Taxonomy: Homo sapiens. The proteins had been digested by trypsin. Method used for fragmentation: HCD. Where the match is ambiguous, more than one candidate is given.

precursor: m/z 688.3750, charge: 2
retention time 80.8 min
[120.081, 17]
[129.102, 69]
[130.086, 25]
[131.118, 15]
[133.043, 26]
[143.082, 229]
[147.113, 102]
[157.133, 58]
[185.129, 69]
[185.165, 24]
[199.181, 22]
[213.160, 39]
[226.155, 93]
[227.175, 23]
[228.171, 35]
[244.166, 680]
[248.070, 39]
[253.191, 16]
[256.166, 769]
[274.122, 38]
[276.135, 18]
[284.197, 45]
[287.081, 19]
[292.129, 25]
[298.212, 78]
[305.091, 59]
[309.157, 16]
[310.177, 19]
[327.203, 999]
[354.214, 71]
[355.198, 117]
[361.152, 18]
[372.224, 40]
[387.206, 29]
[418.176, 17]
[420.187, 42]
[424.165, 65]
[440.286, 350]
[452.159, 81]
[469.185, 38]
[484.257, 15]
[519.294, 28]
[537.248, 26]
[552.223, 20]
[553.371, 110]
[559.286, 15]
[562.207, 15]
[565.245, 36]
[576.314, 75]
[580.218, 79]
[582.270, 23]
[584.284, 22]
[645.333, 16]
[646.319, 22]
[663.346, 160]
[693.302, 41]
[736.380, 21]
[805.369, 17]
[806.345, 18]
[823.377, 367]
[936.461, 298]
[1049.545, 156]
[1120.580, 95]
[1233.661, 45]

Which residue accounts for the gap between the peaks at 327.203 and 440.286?
The peaks are 113.083 apart, matching leucine or isoleucine (L/I) with residue mass 113.084.

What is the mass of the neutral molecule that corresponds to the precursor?
Neutral mass = 2 × (m/z − 1.00728) = 1374.735 Da.

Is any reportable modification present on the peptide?
Yep: carbamylation on the N-terminus and carbamidomethylation on C6.

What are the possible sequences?
[+43.0058]-VLALLC[+57.0215]SGFQPK
Match probability: 0.99
Runners-up: nothing close

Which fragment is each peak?
327.20 [b3]; 256.17 [b2]; 244.17 [y2]; 823.38 [y7]; 440.29 [b4]; 936.46 [y8]; 143.08 [b1]; 663.35 [y6]; 1049.55 [y9]; 355.20 [y3-NH3]; 553.37 [b5]; 147.11 [y1]; 1120.58 [y10]; 226.16 [y2-H2O]; 452.16 [internal C[+57.0215]SGF]; 298.21 [internal LAL]; 576.31 [y5]; 354.21 [y3-H2O]; 185.13 [internal LA]; 129.10 [y1-H2O]; 305.09 [internal C[+57.0215]SG]; 157.13 [internal LA-CO]; 1233.66 [y11]; 420.19 [internal SGFQ]; 372.22 [y3]; 248.07 [internal C[+57.0215]S]; 274.12 [internal LC[+57.0215]]; 228.17 [a2]; 387.21 [internal LLC[+57.0215]]; 519.29 [y4]; 133.04 [Imm-C(cam)]; 130.09 [y1-NH3]; 292.13 [internal SGF]; 227.18 [internal LL]; 199.18 [internal LL-CO]; 646.32 [y6-NH3]; 287.08 [internal C[+57.0215]SG-H2O]; 806.35 [y7-NH3]; 361.15 [internal LC[+57.0215]S]; 276.14 [internal FQ]; 418.18 [internal LC[+57.0215]SG]; 805.37 [y7-H2O]; 120.08 [Imm-F]; 645.33 [y6-H2O]; 559.29 [y5-NH3]

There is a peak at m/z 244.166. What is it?
You are looking at y2 at m/z 244.166, which corresponds to the last 2 residues (PK), charge 1+.

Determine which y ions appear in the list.
y1, y2, y3, y4, y5, y6, y7, y8, y9, y10 and y11.

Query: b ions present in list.
b1, b2, b3, b4 and b5.